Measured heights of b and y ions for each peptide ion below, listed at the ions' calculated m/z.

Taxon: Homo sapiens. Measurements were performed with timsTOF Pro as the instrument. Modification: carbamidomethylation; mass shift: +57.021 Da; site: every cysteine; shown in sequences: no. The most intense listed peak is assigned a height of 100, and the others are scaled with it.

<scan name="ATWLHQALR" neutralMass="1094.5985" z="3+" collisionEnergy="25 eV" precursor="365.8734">
<x>288.203 359.240 487.299 624.358 737.373 737.442</x>
<abundance>79 79 100 56 70 79</abundance>
<label>"y2" "y3" "y4" "y5" "b6" "y6"</label>
</scan>

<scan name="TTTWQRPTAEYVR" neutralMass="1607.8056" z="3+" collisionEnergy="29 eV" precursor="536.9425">
<x>437.251 486.749 496.270 560.299 566.293 586.788 637.330 653.339 703.862 738.378 754.386 835.431 991.532</x>
<abundance>36 22 7 100 15 30 16 79 80 17 29 33 32</abundance>
<label>"y3" "b8 2+" "y8 2+" "y9 2+" "y4" "b10 2+" "y5" "y10 2+" "y11 2+" "y6" "y12 2+" "y7" "y8"</label>
</scan>

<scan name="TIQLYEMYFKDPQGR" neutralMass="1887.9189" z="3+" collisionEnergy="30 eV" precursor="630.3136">
<x>424.225 457.252 572.279 717.330 773.872 829.400 837.901 847.442</x>
<abundance>76 71 73 54 77 67 100 94</abundance>
<label>"y7 2+" "y4" "y5" "y11 2+" "y12 2+" "b13 2+" "y13 2+" "y7"</label>
</scan>

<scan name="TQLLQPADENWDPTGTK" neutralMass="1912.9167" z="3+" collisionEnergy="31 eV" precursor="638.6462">
<x>305.182 343.198 406.230 456.282 459.719 503.282 584.340 618.309 665.799 752.430 804.389 867.457 918.432 996.500 1162.501</x>
<abundance>53 53 56 40 68 96 100 71 75 39 51 33 65 43 26</abundance>
<label>"y3" "b3" "y4" "b4" "y8 2+" "y5" "b5" "y6" "y12 2+" "b7" "y7" "b8" "y8" "b9" "y10"</label>
</scan>

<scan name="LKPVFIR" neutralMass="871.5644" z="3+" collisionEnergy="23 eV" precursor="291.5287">
<x>288.203 339.239 435.271 438.307 534.340 631.393</x>
<abundance>43 30 100 28 63 55</abundance>
<label>"y2" "b3" "y3" "b4" "y4" "y5"</label>
</scan>

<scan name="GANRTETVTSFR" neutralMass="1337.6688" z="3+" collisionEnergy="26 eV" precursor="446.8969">
<x>322.187 365.678 399.210 409.219 500.258 510.267 605.812 609.336 629.300 710.383 730.348</x>
<abundance>47 33 35 60 22 100 59 85 23 23 30</abundance>
<label>"y2" "b7 2+" "b4" "y3" "b5" "y4" "y10 2+" "y5" "b6" "y6" "b7"</label>
</scan>

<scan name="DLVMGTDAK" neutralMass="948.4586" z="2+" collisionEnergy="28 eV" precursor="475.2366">
<x>229.118 328.187 333.177 434.225 491.246 622.286 721.355 732.323</x>
<abundance>45 45 43 26 28 100 80 31</abundance>
<label>"b2" "b3" "y3" "y4" "y5" "y6" "y7" "b7"</label>
</scan>

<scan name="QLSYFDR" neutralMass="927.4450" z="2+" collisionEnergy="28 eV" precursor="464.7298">
<x>242.150 290.146 437.214 600.278 687.310 800.394</x>
<abundance>20 20 44 33 100 33</abundance>
<label>"b2" "y2" "y3" "y4" "y5" "y6"</label>
</scan>

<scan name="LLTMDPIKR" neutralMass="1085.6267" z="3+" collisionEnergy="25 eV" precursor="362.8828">
<x>303.214 314.692 416.298 430.737 513.351 628.378 759.418 860.466</x>
<abundance>8 85 38 71 79 100 80 69</abundance>
<label>"y2" "y5 2+" "y3" "y7 2+" "y4" "y5" "y6" "y7"</label>
</scan>

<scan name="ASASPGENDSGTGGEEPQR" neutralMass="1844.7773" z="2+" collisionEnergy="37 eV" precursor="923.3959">
<x>317.146 400.230 471.220 529.273 600.262 658.315 714.305 772.358 873.406 930.428 1131.455 1317.519 1529.646</x>
<abundance>22 60 95 95 100 56 76 51 54 99 42 25 39</abundance>
<label>"b4" "y3" "b6" "y4" "b7" "y5" "b8" "y7" "y8" "y9" "b13" "b15" "y15"</label>
</scan>

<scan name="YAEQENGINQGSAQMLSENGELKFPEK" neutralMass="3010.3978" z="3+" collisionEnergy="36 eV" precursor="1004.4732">
<x>364.150 520.277 648.372 905.400 1054.010</x>
<abundance>92 66 100 60 85</abundance>
<label>"b3" "y4" "y5" "b8" "y19 2+"</label>
</scan>

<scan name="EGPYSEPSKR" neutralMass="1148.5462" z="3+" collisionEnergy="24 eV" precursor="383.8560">
<x>390.246 433.722 487.299 616.341 703.373 866.437</x>
<abundance>66 55 100 25 58 64</abundance>
<label>"y3" "y7 2+" "y4" "y5" "y6" "y7"</label>
</scan>